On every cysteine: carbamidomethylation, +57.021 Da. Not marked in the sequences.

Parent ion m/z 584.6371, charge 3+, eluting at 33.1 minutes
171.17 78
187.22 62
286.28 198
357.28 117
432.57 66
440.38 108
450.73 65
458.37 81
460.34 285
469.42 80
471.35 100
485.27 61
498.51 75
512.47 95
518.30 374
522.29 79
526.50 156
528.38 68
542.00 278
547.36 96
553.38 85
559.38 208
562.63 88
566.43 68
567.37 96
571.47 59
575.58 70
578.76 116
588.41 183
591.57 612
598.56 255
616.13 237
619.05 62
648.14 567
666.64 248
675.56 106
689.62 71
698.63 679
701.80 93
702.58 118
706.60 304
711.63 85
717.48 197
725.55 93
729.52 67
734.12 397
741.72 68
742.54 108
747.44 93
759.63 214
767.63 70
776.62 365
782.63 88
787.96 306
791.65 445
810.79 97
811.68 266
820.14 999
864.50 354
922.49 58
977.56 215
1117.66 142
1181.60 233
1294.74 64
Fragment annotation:
y4 460.34
y5 +K 588.41
y6 +E 717.48
y7 +F 864.50
y8 +I 977.56
y10 +GM[+15.9949] 1181.60
y10 2+ 591.57
y11 +L 1294.74
y11 2+ 648.14
y12 2+ +T 698.63
y13 2+ +A 734.12
y14 2+ +D 791.65
y15 2+ +G 820.14
y15 3+ 547.36
b2 +LG 171.17
b3 +D 286.28
b4 +A 357.28
b5 +T 458.37
b10 2+ 518.30
y12-H2O 2+ 689.62
y14-H2O 2+ 782.63
b6-H2O 553.38
p-H2O 3+ 578.76
Candidate: LGDATLGM[+15.9949]IFEKPSTR (high, 99%)
Modified residues: oxidation on M8; Calculated mass: 1750.8924 Da; Mass error: -1.7 ppm; Matched intensity: 55%; Bonds covered: 11 of 15; Residues whose order the peaks leave open: G7-M8, P13-R16

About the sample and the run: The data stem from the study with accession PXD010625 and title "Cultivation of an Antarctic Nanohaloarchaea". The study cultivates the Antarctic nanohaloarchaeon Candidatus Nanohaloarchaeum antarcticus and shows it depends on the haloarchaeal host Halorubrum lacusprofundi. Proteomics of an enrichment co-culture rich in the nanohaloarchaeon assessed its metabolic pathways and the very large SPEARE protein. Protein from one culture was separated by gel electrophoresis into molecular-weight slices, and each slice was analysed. The sample: run type: fraction series; organism: Candidatus Nanohaloarchaeum antarcticus with Halorubrum lacusprofundi (enrichment co-culture); material: cells (whole cell protein extract); extract: SDS-PAGE gel slice, in-gel trypsin digest; fraction: gel slice below 52 kDa. Digest: trypsin. Acquired on Orbitrap Fusion Lumos. Fragment tolerance: 0.5 m/z.